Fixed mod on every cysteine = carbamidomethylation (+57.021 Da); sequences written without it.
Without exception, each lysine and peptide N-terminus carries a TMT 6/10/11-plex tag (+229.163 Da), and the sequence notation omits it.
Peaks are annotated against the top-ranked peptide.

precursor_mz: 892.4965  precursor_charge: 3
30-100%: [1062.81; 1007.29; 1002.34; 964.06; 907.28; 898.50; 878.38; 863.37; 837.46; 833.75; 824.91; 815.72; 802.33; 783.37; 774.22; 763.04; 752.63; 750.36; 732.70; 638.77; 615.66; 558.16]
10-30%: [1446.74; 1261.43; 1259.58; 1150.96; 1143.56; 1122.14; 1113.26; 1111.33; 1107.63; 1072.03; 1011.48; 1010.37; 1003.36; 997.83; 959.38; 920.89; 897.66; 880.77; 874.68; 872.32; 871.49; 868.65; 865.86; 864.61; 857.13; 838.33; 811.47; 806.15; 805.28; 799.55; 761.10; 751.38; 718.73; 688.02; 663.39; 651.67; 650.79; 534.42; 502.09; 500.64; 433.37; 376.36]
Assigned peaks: y1 at 376.36; y2 at 433.37; y3 at 534.42; y4 at 663.39; y5 at 750.36; y6 at 863.37; y7 at 1010.37; y11 at 1446.74; b3 at 799.55; b5^2 at 500.64; b6^2 at 558.16; b7^2 at 615.66; b8^2 at 650.79; b9^2 at 732.70; b11^2 at 833.75; b12^2 at 907.28; b14^2 at 1007.29; b15^2 at 1072.03; b16^2 at 1122.14; b17^2 at 1150.96; b16-18^2 at 1113.26; b10^2 or y17^3 at 783.37; y5 13C at 751.38
Suggested sequence: VLKAEDDAYTTFISETGK
Match confidence: 0.99
Modified residues: only the fixed ones
Formula: C112[13C]12H198N23[15N]3O38
Matched intensity: 39%
Observed mass: 2674.468 Da
Order not fixed by the main ion series: V1-K3, A4-E5

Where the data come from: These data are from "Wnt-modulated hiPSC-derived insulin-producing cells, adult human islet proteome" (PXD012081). Sample source (organism): Homo sapiens. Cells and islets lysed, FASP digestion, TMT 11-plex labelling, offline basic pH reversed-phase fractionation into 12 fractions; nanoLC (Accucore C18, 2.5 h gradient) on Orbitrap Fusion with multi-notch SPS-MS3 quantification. Conditions of this sample: run type: fraction series; material: hiPSC-derived pancreatic endocrine cells and adult pancreatic islets (mixed in TMT pool); extract: basic pH reversed-phase peptide fraction. Digestion of the proteins employed trypsin. Precursors were fragmented using CID; instrument: Orbitrap Fusion. Expect fragment mass errors of up to 0.5 m/z.